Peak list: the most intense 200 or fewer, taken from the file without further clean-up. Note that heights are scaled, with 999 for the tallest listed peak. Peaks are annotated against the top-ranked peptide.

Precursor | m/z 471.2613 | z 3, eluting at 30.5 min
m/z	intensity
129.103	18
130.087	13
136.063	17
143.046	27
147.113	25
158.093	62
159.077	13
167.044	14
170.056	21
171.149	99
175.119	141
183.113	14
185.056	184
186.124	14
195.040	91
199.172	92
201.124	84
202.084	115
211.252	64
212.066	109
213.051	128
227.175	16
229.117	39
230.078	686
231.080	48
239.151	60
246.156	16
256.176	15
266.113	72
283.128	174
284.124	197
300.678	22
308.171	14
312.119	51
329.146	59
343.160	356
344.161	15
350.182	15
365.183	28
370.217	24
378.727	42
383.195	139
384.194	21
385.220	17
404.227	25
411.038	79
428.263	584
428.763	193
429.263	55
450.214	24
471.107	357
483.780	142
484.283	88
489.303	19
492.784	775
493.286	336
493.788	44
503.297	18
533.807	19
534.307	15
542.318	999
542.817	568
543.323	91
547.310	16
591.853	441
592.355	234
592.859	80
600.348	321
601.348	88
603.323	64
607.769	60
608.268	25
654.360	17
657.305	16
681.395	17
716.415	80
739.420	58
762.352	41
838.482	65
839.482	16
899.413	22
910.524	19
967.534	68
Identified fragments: 175.12 is y1+ +R, 246.16 is y2+ +A, 404.23 is y4+ +TG, 503.30 is y5+ +V, 600.35 is y6+ +P, 300.68 is y6++, 378.73 is y7++ +R, 428.26 is y8++ +V, 492.78 is y9++ +E, 542.32 is y10++ +V, 591.85 is y11++ +V, 230.08 is b2+ +DN, 329.15 is b3+ +V, 158.09 is y1-NH3+, 739.42 is y7-NH3+, 370.22 is y7-NH3++, 967.53 is y9-NH3+, 483.78 is y9-H2O++, 533.81 is y10-NH3++, 212.07 is b2-H2O+, 213.05 is b2-NH3+, 312.12 is b3-NH3+, 202.08 is a2+, 159.08 is internal-TG, 183.11 is internal-VT-H2O, 201.12 is internal-VT, 229.12 is internal-VE, 256.18 is internal-VR, 385.22 is internal-EVR, 231.08 is b2+ 13C, 428.76 is y8++ 13C, 429.26 is y8++ 13C2, 484.28 is y9-H2O++ 13C, 493.29 is y9++ 13C, 493.79 is y9++ 13C2, 534.31 is y10-NH3++ 13C, 542.82 is y10++ 13C, 543.32 is y10++ 13C2, 592.36 is y11++ 13C, 592.86 is y11++ 13C2, 601.35 is y6+ 13C
Peptide call: DNVVEVRPVTGAR (prob. 99%)
Chemical formula: C59H102N20O20
Share of listed intensity explained: 72%
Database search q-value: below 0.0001
From protein: HlyD family secretion protein (BruAb1_0317, Q57F67)
Protein positions: 329-341
Organism: Brucella abortus
Neutral mass: 1410.762 Da
Order not shown by the fragments: D1-N2, T10-G11

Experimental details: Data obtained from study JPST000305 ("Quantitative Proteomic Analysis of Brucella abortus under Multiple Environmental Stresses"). The sample was sourced from Brucella abortus. Experimental condition: strain: 104-M; material: cells. The peptides result from digestion with trypsin. Recorded on Q Exactive.